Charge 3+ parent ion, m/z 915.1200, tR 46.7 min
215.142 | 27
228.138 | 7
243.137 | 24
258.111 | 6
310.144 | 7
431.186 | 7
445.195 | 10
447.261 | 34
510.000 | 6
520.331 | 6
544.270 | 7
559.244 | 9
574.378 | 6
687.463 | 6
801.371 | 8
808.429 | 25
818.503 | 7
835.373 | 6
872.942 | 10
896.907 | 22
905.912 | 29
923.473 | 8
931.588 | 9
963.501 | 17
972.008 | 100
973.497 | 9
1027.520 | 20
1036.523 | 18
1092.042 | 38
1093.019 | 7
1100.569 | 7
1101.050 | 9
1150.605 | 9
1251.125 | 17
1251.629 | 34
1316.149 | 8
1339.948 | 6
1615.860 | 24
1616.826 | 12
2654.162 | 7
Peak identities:
m/z 574.378: y5
m/z 687.463: y6 +L
m/z 818.503: y7 +M
m/z 931.588: y8 +I
m/z 1615.860: y14
m/z 808.429: y14^2
m/z 872.942: y15^2 +E
m/z 923.473: y16^2 +T
m/z 972.008: y17^2 +P
m/z 1036.523: y18^2 +E
m/z 1100.569: y19^2 +Q
m/z 1251.125: y22^2 +SDV
m/z 243.137: b2 +IE
m/z 445.195: b4 +SD
m/z 544.270: b5 +V
m/z 801.371: b7 +QE
m/z 963.501: y17-17^2
m/z 1027.520: y18-18^2
m/z 1092.042: y19-17^2
m/z 215.142: a2
m/z 228.138: internal VQ
m/z 258.111: internal QE
m/z 431.186: internal ESDV
m/z 1251.629: y22^2 iso1
Rank 1: IESDVQEPTEPEDDLDIMLGNKKK
How sure: firm
Alternatives: none
Chemical formula: C116H191N29O45S | Precursor error: +4.1 ppm | Matched intensity: 70% | Bond coverage: 12 of 23 | Protein match: Eukaryotic translation initiation factor 2 subunit 2 (EIF2S2, P20042) | Precursor neutral mass: 2742.338 Da | Order taken from the database: I1-E2, S3-D4, P11-D16, G20-K24

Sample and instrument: The sample originates from Homo sapiens. Cleaved with trypsin. Tandem mass spectra were obtained by HCD.